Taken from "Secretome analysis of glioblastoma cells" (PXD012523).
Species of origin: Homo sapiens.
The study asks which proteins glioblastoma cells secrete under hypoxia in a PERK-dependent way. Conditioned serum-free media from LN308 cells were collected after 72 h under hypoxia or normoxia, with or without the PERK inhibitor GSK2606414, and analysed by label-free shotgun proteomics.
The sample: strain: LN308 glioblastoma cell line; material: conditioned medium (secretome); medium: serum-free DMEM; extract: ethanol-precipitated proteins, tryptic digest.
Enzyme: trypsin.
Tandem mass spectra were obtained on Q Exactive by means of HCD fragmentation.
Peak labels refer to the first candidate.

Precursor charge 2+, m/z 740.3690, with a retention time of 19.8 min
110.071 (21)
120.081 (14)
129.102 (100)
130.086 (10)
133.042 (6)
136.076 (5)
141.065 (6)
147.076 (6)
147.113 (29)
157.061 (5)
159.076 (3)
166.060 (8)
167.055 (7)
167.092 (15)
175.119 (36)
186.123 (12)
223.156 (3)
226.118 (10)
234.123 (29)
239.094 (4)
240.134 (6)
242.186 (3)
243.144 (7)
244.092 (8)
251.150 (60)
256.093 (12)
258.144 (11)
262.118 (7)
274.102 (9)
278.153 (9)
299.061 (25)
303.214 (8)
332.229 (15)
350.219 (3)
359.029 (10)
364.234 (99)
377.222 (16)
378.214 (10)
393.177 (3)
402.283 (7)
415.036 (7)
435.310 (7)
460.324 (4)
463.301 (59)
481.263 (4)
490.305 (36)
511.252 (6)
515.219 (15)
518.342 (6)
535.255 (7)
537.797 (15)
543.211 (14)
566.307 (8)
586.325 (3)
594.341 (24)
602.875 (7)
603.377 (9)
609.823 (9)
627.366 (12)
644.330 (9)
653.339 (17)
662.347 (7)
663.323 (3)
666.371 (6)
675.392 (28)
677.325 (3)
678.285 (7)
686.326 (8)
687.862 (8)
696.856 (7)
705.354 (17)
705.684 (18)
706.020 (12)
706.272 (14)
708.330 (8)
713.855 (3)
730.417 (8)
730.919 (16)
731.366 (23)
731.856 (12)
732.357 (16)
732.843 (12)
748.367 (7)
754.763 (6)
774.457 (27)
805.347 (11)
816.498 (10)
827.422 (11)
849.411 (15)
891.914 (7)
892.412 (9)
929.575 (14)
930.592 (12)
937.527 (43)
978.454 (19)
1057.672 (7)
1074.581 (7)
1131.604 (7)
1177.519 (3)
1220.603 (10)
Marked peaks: y1 = 175.119, y2 = 303.214, y3 = 402.283, y5 = 675.392, y6 = 774.457, y7 = 937.527, y8 = 1074.581, y8 2+ = 537.797, y9 = 1131.604, y9 2+ = 566.307, y10 2+ = 609.823, y11 2+ = 653.339, y12 2+ = 696.856, b6 = 543.211, b7 = 706.272, b8 = 805.347, b11 = 1177.519, y11-H2O 2+ = 644.330, b2-H2O = 157.061, b3-H2O = 244.092, a2 = 147.076, a6 = 515.219, a7 = 678.285, prec-H2O 2+ = 731.366, prec-NH3 2+ = 731.856, H immonium = 110.071, Y immonium = 136.076, prec-NH3 2+ M+1 = 732.357
Peptide call: SSSSGHYVSWVKR
Reliability: very high
Not ruled out: none in contention
Modified residues: none | Calculated mass: 1478.7266 Da | Precursor error: -2.1 ppm | Bonds covered: 11 of 12 | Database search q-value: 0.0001 | Taxon: Homo sapiens | Order not fixed by the main ion series: S9-W10